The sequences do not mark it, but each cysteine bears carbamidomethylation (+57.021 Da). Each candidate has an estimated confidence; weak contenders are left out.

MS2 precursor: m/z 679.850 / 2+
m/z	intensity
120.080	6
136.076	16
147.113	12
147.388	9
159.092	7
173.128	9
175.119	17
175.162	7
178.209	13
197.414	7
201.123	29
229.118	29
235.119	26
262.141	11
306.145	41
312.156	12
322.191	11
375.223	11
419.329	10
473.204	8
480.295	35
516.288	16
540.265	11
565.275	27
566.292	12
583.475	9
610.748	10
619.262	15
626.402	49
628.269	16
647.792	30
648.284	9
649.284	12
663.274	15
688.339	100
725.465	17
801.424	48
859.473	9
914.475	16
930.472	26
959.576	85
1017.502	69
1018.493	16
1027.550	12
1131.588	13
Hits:
1. LDLSELGDQVNR (55%)
2. LDLSEIGDQVNR (45%)
Peak assignments, assuming the first: 688.34 (y6); 1017.50 (y9); 801.42 (y7); 229.12 (b2); 201.12 (a2); 930.47 (y8); 175.12 (y1); 516.29 (y4); 540.27 (b5-H2O)

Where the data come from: The study's record names Spodoptera frugiperda and Trichoplusia ni. Experimental condition: strain: High Five; material: cells; extract: tryptic peptides, high pH reversed-phase prefractionated; method: MaxQuant Andromeda peak list, HCD FTMS. Protein digestion was performed with trypsin. The peak lists were processed by MaxQuant, which moves fragments of known charge to their 1+ m/z.